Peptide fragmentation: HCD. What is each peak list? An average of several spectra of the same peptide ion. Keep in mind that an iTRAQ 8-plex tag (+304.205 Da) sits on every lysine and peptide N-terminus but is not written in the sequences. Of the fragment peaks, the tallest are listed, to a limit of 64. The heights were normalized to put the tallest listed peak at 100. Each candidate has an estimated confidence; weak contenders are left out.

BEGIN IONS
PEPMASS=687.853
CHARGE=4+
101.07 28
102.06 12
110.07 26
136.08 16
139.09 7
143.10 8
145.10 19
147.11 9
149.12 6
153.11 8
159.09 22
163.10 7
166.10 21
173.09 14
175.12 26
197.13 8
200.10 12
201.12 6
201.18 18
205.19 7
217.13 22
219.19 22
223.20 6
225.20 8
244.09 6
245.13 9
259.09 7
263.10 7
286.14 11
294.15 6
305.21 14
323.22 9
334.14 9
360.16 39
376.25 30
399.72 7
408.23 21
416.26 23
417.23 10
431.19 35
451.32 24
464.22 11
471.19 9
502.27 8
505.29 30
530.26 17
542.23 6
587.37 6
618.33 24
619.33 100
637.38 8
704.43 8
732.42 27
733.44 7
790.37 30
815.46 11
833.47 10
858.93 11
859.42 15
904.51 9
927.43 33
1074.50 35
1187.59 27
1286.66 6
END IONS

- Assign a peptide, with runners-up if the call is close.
  AENITAQPFDAVIFHGDSDQLR (prob. 99%)

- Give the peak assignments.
  101.07 [immonium Q], 102.06 [immonium E], 110.07 [immonium H], 145.10 [internal TA-CO], 173.09 [internal TA], 175.12 [y1], 200.10 [internal AQ], 217.13 [internal PF-CO], 244.09 [internal EN], 245.13 [internal PF], 263.10 [internal FD], 286.14 [internal DAV], 305.21 [cleaved tag], 334.14 [internal FDA], 360.16 [internal PFD], 376.25 [b1], 416.26 [y3], 431.19 [internal PFDA], 464.22 [y8++], 505.29 [b2], 530.26 [internal PFDAV], 618.33 [y5], 619.33 [b3], 704.43 [a4], 732.42 [b4], 790.37 [y7], 815.46 [b5-H2O], 833.47 [b5], 858.93 [y15++], 859.42 [y15++ isotope], 904.51 [b6], 927.43 [y8], 1074.50 [y9], 1187.59 [y10], 1286.66 [y11]

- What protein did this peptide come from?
  Bifunctional protein PutA (putA, P09546), residues 1245 to 1266.

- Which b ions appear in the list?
  b1, b2, b3, b4, b5 and b6.

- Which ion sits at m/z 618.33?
  m/z: 618.33 | Ion: y5 | Description: the last 5 residues (SDQLR), charge 1+

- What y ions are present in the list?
  y1, y3, y5, y7, y8, y9, y10, y11 and y15.